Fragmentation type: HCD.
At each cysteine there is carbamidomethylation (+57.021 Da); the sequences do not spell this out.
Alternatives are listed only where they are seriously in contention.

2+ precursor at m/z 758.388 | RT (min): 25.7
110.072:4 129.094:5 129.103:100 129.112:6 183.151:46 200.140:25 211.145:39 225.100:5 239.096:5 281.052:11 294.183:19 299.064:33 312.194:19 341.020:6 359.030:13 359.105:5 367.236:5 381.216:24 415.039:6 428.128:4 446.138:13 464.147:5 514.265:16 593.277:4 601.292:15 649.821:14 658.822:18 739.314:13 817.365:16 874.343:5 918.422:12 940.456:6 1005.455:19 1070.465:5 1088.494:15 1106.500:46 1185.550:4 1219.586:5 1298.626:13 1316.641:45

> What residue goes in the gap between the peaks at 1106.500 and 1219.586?
For a gap of 113.086, the match is leucine or isoleucine (L/I), with residue mass 113.084.

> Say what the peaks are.
y5 = 514.265 | y6 +S = 601.292 | y8 +SE = 817.365 | y9 +T = 918.422 | y10 +S = 1005.455 | y11 +T = 1106.500 | y12 +L = 1219.586 | y13 +P = 1316.641 | y13^2 = 658.822 | b2 +AK = 200.140 | y11-H2O = 1088.494 | y13-H2O = 1298.626 | y13-H2O^2 = 649.821 | internal PLT-H2O = 294.183 | internal PLT = 312.194 | imm(H) = 110.072

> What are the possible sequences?
AKPLTSTSESHSGTL
Probability correct: 99%

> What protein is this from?
Zinc finger and BTB domain-containing protein 39 (ZBTB39, O15060), residues 131 to 145.